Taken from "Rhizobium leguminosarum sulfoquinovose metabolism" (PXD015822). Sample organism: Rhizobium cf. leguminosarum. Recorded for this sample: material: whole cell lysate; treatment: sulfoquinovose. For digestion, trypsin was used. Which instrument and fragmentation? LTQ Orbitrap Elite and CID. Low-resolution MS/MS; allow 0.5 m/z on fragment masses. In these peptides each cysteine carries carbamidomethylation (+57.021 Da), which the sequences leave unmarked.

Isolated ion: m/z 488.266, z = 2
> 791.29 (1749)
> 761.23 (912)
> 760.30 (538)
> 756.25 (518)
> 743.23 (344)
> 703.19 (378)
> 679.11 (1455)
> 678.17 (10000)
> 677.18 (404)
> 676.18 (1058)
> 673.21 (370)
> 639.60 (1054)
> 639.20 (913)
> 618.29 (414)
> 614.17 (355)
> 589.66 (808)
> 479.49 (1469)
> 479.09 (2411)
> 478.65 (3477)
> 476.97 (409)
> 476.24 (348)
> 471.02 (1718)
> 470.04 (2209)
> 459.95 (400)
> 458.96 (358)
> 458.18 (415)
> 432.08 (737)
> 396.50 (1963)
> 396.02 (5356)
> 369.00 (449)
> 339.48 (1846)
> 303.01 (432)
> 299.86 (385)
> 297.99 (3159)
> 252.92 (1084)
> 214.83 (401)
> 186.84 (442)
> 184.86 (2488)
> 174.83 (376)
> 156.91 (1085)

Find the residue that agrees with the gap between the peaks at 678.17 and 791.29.
The two peaks differ by 113.12; this matches leucine or isoleucine (L/I), residue mass 113.08.

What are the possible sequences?
1) AILPYDQR 0.90

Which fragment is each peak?
156.91 a2 or y1-H2O, 174.83 y1, 184.86 b2, 297.99 b3, 303.01 y2, 339.48 y5^2+, 396.02 y6^2+, 479.09 precursor-H2O^2+, 673.21 b6, 678.17 y5, 679.11 y5 iso1, 791.29 y6

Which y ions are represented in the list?
y1, y2, y5 and y6.